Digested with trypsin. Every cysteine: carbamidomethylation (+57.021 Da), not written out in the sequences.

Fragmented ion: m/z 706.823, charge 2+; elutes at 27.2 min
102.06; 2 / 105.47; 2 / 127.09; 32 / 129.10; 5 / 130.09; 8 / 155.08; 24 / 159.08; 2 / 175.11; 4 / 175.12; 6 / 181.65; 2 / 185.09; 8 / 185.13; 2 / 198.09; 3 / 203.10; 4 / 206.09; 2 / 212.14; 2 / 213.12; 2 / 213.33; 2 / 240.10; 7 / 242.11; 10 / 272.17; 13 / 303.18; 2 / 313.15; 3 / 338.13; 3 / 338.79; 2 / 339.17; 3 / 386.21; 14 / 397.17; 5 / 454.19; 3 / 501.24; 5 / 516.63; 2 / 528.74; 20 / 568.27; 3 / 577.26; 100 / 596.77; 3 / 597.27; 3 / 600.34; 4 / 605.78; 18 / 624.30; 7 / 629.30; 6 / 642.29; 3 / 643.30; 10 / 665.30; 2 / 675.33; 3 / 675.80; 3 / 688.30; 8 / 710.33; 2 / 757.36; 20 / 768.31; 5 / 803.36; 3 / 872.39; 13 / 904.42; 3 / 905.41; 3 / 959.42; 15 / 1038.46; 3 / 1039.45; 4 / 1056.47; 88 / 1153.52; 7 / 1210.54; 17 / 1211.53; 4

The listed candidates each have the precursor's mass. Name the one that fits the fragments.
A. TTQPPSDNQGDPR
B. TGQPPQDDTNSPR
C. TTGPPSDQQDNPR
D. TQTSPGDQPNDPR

Candidate C: TTGPPSDQQDNPR. Matching b and y ions: 5 for A, 3 for B, 15 for C and 3 for D.

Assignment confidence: confident
Fragment matches: int GP-CO at 127.09; int GP at 155.08; int TG at 159.08; a2 at 175.11; y1 at 175.12; b2-H2O at 185.09; b2 at 203.10; b3-H2O at 242.11; y2 at 272.17; b4-H2O at 339.17; y3 at 386.21; int PPSD at 397.17; y4 at 501.24; y9²⁺ at 528.74; y10-H2O²⁺ at 568.27; y10²⁺ at 577.26; y11-H2O²⁺ at 596.77; y11-NH3²⁺ at 597.27; y11²⁺ at 605.78; y5 at 629.30; y6 at 757.36; y7 at 872.39; y8 at 959.42; y9-H2O at 1038.46; y9-NH3 at 1039.45; y9 at 1056.47; y10 at 1153.52; y11 at 1210.54